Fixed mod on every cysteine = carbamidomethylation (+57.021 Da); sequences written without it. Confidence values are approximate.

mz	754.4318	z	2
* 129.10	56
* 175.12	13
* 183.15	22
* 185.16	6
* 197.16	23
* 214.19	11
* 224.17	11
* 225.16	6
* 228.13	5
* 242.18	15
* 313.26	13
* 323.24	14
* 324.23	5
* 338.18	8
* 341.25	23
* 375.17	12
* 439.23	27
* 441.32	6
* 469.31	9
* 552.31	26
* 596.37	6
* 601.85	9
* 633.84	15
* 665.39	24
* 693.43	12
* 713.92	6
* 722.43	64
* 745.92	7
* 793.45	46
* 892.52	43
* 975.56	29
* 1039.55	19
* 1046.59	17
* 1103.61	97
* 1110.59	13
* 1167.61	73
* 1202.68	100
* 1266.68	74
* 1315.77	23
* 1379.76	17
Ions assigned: y1 175.12 | a2 214.19 | b2-H2O 224.17 | b2-NH3 225.16 | internal VQ 228.13 | b2 242.18 | a3 313.26 | b3-H2O 323.24 | b3-NH3 324.23 | y2 338.18 | b3 341.25 | internal M(+15.99)VQ 375.17 | y3 439.23 | a5 441.32 | b5 469.31 | y4 552.31 | y11-CH4SO^2 601.85 | y11^2 633.84 | y5 665.39 | precursor-CH4SO^2 722.43 | precursor-NH3^2 745.92 | y6 793.45 | y7 892.52 | y8-CH4SO 975.56 | y8 1039.55 | y9-CH4SO 1046.59 | y10-CH4SO 1103.61 | y9 1110.59 | y10 1167.61 | y11-CH4SO 1202.68 | y11 1266.68 | y12-CH4SO 1315.77 | y12 1379.76
Best candidate: KIVGAM(+15.99)VQIITYR
Confidence: 99%
Alternative assignments: none close
PTMs: oxidation on M6 | Formula: C68H118N18O18S | Share of listed intensity explained: 87% | Bonds covered: 12 of 12 | Residues whose order the peaks leave open: none

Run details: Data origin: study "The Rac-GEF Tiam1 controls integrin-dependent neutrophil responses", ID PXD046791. The sample comes from Mus musculus. Recorded for this sample: material: neutrophils; treatment: fMLP; bait GST-Rac1-G15A; extract: GST-Rac1-G15A pull-down, high-pH reversed-phase fractions. Peptides were produced with trypsin as the protease. Spectra from Orbitrap Fusion Lumos, fragmentation method HCD.